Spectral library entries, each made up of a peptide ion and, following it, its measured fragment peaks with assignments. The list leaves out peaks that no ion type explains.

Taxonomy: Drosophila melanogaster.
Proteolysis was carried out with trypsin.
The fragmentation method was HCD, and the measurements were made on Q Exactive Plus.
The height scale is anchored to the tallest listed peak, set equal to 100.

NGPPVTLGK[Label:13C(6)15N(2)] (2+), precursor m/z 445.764
70.066 49 P immonium
72.082 45 V immonium
86.097 100 L/I immonium
87.056 16 a_1
137.117 15 y_1-H2O
144.077 11 a_2
155.127 15 y_1
172.072 17 b_2
212.149 12 y_2
252.098 11 b_3-NH3
269.124 12 b_3
360.231 91 y_7 2+
426.281 9 y_4
622.402 60 y_6
719.455 18 y_7
Estimated probability: 0.98